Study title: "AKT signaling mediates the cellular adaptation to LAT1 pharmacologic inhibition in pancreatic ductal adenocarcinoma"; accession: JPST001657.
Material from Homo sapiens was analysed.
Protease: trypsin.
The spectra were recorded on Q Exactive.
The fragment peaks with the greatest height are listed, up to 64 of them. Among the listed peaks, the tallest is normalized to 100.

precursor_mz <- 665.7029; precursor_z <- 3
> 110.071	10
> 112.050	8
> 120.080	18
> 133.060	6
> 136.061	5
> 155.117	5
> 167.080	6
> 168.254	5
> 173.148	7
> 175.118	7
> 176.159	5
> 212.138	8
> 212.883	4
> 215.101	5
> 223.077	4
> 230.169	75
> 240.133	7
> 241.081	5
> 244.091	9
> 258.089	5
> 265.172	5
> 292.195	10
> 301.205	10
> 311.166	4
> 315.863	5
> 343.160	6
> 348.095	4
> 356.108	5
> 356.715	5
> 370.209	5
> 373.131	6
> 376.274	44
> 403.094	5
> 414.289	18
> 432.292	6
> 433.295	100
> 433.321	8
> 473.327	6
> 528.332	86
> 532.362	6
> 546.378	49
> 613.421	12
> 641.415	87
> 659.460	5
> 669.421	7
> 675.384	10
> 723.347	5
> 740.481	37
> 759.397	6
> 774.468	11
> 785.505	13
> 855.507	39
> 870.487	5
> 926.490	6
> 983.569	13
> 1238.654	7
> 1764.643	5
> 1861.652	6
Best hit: [+229.1629]-ALNIVDQEGS[+79.9663]LLGK[+229.1629] [99%]
Modifications: a TMT 6/10/11-plex tag on the N-terminus, phosphorylation on S10 and a TMT 6/10/11-plex tag on K14
Theoretical neutral mass: 1994.0855 Da
Precursor error: +0.7 ppm
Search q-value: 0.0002
Source protein: SURP and G-patch domain-containing protein 2 (SUGP2, Q8IX01)
Location: 215-228
Precursor neutral mass: 1994.087 Da
Residues whose order the peaks leave open: E8-S10
Annotated peaks:
| m/z | ion |
|---|---|
| 376.274 | y1 |
| 433.295 | y2 |
| 546.378 | y3 |
| 659.460 | y4 |
| 301.205 | b1 |
| 414.289 | b2 |
| 528.332 | b3 |
| 641.415 | b4 |
| 740.481 | b5 |
| 855.507 | b6 |
| 983.569 | b7 |
| 785.505 | y6-H3PO4 |
| 1238.654 | b10-H3PO4 |
| 613.421 | a4 |
| 215.101 | int(VD) |
| 244.091 | int(DQ) |
| 343.160 | int(VDQ) |
| 373.131 | int(DQE) |
| 230.169 | cleaved tag |